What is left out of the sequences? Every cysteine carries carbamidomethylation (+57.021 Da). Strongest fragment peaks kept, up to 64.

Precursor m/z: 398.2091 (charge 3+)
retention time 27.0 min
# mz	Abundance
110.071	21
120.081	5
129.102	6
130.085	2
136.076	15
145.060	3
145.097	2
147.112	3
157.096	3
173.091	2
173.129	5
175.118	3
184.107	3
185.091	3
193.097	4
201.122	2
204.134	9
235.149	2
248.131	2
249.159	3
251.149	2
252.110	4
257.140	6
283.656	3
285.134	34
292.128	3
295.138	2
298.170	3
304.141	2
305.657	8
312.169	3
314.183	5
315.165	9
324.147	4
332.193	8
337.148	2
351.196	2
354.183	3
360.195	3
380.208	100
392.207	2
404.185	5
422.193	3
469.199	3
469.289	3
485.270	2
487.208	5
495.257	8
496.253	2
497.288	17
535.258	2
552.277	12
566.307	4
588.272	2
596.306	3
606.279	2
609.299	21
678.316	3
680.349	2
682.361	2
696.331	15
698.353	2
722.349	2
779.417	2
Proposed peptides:
1. HFLVSGGYQGK (99%)
Elemental formula: C55H81N15O15 | Theoretical neutral mass: 1191.6037 Da | Precursor neutral mass: 1191.605 Da | Order not fixed by the main ion series: H1-F2, L3-V4
Peak identities: 110.071 imm(H); 120.081 imm(F); 129.102 y1-H2O; 130.085 y1-NH3; 136.076 imm(Y); 145.060 int SG; 147.112 y1; 204.134 y2; 248.131 y4(2+); 257.140 a2; 283.656 b5-H2O(2+); 285.134 b2; 292.128 int YQ; 312.169 b6-H2O(2+); 314.183 y3-H2O; 315.165 y3-NH3; 332.193 y3; 380.208 b3-H2O; 392.207 p-H2O(3+); 469.289 a4; 495.257 y4; 497.288 b4; 535.258 y5-NH3; 552.277 y5; 566.307 b5-H2O; 609.299 y6; 678.316 y7-H2O; 680.349 b7-H2O; 696.331 y7; 698.353 b7

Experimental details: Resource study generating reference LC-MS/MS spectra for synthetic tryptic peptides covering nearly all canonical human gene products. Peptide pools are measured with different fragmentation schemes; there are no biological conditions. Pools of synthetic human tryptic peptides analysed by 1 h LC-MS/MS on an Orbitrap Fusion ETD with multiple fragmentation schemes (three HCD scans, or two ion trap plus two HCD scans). Conditions of this sample: run type: standard. Fragmentation mode: HCD. Source: synthetic peptides.